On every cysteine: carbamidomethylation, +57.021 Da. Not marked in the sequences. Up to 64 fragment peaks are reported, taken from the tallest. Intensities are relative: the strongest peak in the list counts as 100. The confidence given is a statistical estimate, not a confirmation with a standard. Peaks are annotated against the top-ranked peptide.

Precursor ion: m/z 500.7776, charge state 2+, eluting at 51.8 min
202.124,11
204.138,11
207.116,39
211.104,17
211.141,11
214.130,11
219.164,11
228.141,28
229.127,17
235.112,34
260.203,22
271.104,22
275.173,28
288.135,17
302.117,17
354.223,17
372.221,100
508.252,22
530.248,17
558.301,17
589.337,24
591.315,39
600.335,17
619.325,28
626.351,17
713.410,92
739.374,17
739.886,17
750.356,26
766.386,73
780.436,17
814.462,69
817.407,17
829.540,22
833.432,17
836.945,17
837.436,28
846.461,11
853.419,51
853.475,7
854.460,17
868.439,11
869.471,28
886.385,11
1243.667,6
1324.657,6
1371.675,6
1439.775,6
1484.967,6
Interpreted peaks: 204.138 -> y2 +GK; 275.173 -> y3 +A; 372.221 -> y4 +P; 600.335 -> y6 +EV; 713.410 -> y7 +I; 814.462 -> y8 +T; 288.135 -> b2 +WT
Likeliest peptide: WTIEVPAGK
Probability: 0.99
Not ruled out: nothing close
Modified residues: none
Chemical formula: C47H73N11O13
Precursor mass error: +1.7 ppm
Precursor neutral mass: 999.541 Da
Stretches of unproven order: E4-V5, G8-K9

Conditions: The sample was taken from Oncorhynchus mykiss. Experimental condition: material: posterior intestinal mucosa; treatment: Yersinia ruckeri biotype 1 (CSF007-82) bath exposure; time: 3 days post exposure; extract: FASP tryptic digest. The peptides come from proteins digested with trypsin. The experiment used TripleTOF 5600 as its mass spectrometer.